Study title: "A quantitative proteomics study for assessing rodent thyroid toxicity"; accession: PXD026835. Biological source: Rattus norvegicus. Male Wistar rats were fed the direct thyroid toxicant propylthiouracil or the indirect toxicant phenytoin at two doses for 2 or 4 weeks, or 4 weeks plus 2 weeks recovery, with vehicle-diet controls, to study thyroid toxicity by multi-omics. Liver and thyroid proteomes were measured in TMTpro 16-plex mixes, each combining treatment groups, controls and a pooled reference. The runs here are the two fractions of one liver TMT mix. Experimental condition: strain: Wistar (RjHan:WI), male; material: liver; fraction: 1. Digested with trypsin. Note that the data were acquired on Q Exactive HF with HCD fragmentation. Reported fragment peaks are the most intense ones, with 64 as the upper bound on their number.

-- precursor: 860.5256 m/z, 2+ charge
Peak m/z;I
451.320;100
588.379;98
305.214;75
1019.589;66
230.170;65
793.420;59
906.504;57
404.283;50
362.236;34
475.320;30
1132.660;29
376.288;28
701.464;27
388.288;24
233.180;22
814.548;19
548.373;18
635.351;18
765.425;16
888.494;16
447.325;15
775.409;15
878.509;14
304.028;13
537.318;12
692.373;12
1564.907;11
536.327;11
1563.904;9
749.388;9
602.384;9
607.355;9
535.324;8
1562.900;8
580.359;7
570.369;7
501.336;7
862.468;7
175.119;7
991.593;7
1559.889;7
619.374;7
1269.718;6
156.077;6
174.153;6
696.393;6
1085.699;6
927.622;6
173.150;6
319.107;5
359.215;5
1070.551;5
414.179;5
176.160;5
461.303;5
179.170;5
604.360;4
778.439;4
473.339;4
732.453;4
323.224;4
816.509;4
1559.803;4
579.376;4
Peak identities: 451.32 -> y1 | 588.38 -> y2 | 305.21 -> cleaved tag | 1019.59 -> b7 | 793.42 -> b5 | 906.50 -> b6 | 362.24 -> b1 | 475.32 -> b2 | 701.46 -> y3 | 814.55 -> y4 | 635.35 -> b3 | 765.43 -> a5 | 888.49 -> b6-18 | 447.33 -> a2 | 775.41 -> b5-18 | 878.51 -> a6 | 692.37 -> b4 | 607.36 -> a3 | 570.37 -> y2-18 | 991.59 -> a7 | 1085.70 -> y7 | 319.11 -> int(C[+57.0215]GT)
Proposed sequence: [+304.2071]-GLC[+57.0215]GTILIHK[+304.2071]
Reliability: 0.99
PTMs: a TMTpro tag on the N-terminus, carbamidomethylation on C3 and a TMTpro tag on K10; Chemical formula: C65[13C]14H136N16[15N]4O19S; Monoisotopic mass: 1719.0362 Da; Error: +0.2 ppm; Cleavages seen: 9 of 9; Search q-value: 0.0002; Protein: Triokinase/FMN cyclase (Tkfc, Q4KLZ6); Species: Rattus norvegicus